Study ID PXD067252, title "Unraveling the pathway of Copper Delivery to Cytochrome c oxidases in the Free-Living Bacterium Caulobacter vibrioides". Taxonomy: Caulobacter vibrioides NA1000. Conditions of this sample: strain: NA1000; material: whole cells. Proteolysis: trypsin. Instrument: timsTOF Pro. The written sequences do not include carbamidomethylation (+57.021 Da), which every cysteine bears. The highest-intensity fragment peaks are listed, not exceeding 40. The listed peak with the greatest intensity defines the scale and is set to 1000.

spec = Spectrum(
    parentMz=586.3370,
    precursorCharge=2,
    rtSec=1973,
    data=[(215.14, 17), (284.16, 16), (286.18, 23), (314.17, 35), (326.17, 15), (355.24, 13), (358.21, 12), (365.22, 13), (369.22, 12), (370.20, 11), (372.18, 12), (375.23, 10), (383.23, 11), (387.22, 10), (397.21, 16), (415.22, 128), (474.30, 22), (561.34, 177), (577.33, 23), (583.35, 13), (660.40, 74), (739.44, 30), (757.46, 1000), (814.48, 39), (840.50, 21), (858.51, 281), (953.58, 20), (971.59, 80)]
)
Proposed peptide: AEITPVSVVTR
Confidence in the match: 99%
Not ruled out: -
Chemical formula: C51H90N14O17
Share of listed intensity explained: 93%
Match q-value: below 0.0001
Organism: Caulobacter vibrioides
Order not shown by the fragments: A1-E2, V9-R11
Interpreted peaks: 215.14 internal IT; 284.16 internal PVS; 286.18 a3+; 314.17 b3+; 358.21 y3-NH3+; 375.23 y3+; 383.23 internal PVSV; 387.22 a4+; 397.21 b4-H2O+; 415.22 b4+; 474.30 y4+; 561.34 y5+; 577.33 prec-H2O++; 583.35 internal PVSVVT; 660.40 y6+; 757.46 y7+; 840.50 y8-H2O+; 858.51 y8+; 953.58 y9-H2O+; 971.59 y9+